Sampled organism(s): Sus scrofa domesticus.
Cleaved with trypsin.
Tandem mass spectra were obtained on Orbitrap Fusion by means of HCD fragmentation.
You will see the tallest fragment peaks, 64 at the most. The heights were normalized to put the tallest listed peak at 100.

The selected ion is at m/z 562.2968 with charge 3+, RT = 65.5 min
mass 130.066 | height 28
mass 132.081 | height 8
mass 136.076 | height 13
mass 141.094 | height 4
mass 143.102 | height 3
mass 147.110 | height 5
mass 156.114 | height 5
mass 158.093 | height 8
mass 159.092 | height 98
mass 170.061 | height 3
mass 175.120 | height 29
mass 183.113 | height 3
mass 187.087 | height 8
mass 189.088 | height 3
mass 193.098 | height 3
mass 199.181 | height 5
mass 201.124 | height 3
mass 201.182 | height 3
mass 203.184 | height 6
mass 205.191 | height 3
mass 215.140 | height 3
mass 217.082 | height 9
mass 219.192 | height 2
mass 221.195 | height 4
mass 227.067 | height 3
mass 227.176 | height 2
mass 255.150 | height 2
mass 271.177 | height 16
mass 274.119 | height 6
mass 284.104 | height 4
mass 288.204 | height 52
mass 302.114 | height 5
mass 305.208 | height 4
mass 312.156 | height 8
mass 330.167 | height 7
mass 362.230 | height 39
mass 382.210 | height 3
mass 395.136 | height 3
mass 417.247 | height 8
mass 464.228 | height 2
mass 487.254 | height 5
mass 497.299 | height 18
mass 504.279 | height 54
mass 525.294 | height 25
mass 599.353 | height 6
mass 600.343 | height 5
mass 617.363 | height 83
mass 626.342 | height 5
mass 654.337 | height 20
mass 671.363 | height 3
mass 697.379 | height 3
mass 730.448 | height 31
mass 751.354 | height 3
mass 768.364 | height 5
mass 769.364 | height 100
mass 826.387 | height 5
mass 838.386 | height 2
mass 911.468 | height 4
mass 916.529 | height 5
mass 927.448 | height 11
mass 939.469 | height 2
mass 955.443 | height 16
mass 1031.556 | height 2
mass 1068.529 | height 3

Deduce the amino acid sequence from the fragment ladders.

For the precursor at m/z 562.2968 in charge state 3+, the neutral mass is 1683.869 Da.

Beginning at water plus a proton (19.018), read the y ions from the C-terminus:
y1 175.120: +156.102 = R
y2 288.204: +113.084 = L/I
y3 417.247: +129.043 = E
y4 504.279: +87.032 = S
y5 617.363: +113.084 = L/I
y6 730.448: +113.085 = L/I
y7 916.529: +186.081 = W
y8 1031.556: +115.027 = D
Mass difference, last y ion to MH+: 653.32 = a gap of unknown composition

b fragments, read from the N-terminus, starting with one proton (1.007):
b2 525.294: +524.287 = possibly G + Y, after taking off the terminal +304.21
b3 654.337: +129.043 = E
b4 769.364: +115.027 = D
b5 955.443: +186.079 = W
b6 1068.529: +113.086 = L/I

That gives (524.287 Da)EDWLLSELR; these steps do not settle the rest. Mass does not tell L from I, so L stands for either.

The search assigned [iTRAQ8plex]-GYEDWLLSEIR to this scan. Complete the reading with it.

- [iTRAQ8plex]-GY: calculated 524.290, observed 524.287
Whole peptide: calculated 1683.877 Da, measured 1683.869.

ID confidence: firm
Identified fragments:
mz,ion
769.364,b4
159.092,immonium W
617.363,y5
504.279,y4
288.204,y2
730.448,y6
175.120,y1
525.294,b2
654.337,b3
497.299,a2
955.443,b5
271.177,y2-NH3
136.076,immonium Y
927.448,a5
217.082,internal SE
158.093,y1-NH3
312.156,internal LSE-H2O
417.247,y3
330.167,internal LSE
274.119,internal DW-CO
599.353,y5-H2O
626.342,a3
916.529,y7
600.343,y5-NH3
199.181,internal LL-CO
487.254,y4-NH3
302.114,internal DW
183.113,internal LS-H2O
751.354,b4-H2O
189.088,internal SE-CO
1068.529,b6
201.124,internal LS
227.176,internal LL
1031.556,y8